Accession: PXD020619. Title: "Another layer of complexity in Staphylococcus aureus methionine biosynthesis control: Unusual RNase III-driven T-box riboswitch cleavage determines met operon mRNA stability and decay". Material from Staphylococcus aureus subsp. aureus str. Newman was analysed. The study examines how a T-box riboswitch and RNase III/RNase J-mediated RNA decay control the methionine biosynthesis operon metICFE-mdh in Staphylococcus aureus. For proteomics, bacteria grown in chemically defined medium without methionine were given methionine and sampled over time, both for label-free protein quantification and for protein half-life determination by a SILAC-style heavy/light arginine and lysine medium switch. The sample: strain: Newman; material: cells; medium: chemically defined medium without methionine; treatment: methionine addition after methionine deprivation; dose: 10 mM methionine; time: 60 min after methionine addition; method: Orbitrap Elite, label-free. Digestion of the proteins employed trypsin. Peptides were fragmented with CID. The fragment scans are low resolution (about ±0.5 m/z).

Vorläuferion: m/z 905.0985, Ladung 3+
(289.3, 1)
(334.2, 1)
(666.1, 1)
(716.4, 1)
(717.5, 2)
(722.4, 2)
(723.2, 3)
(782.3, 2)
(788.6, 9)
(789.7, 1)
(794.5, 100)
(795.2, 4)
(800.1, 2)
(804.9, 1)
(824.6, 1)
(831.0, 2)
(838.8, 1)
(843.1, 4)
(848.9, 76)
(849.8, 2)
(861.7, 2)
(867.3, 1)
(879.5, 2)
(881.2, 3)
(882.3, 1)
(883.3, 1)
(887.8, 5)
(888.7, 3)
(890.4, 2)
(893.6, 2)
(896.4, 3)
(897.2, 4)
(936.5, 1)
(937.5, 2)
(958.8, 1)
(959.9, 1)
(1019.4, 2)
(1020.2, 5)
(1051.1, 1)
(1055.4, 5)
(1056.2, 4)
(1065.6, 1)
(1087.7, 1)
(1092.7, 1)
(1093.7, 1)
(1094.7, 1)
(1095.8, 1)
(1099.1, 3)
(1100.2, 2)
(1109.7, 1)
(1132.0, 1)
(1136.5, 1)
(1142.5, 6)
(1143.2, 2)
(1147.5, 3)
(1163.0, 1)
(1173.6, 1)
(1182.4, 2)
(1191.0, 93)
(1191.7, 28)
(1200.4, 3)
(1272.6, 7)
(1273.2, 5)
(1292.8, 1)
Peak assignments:
y12++ 722.4
y21++ 1191.0
y21+++ 794.5
y22+++ 848.9
Plausible peptides:
- GIYPSSANYTTDLH(cam)SLGQYVQEGR: unlikely